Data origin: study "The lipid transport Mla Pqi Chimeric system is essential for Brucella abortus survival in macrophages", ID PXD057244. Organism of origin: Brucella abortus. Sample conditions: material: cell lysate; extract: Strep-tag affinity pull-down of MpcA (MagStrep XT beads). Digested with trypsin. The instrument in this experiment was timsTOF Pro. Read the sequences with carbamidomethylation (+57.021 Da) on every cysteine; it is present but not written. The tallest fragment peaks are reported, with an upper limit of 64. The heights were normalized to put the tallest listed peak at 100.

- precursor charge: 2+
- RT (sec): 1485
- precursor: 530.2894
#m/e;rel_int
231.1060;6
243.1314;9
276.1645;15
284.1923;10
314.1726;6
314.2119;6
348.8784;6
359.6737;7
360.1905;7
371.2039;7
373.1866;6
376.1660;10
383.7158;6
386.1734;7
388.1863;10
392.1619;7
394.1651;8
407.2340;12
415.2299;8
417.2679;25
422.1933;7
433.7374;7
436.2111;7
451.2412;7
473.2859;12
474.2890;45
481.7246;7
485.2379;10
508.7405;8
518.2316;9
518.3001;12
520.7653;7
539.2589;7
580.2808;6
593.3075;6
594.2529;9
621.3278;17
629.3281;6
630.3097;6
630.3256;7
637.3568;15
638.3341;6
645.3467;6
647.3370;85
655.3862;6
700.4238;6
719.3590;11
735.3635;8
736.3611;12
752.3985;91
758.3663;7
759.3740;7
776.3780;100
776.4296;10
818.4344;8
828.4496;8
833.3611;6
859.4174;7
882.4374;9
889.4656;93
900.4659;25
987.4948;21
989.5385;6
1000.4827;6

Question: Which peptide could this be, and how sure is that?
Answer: AVIEEIETR
Certainty: near certain, 99%
Could also be: none found

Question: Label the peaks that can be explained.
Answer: 276.1645 -> y2, 284.1923 -> b3, 388.1863 -> y3-NH3, 518.3001 -> y4, 629.3281 -> y5-H2O, 630.3097 -> y5-NH3, 637.3568 -> b6-H2O, 647.3370 -> y5, 758.3663 -> y6-H2O, 776.3780 -> y6, 889.4656 -> y7

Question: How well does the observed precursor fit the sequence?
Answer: Compared with the calculated m/z (530.2877), the error amounts to +3.3 ppm.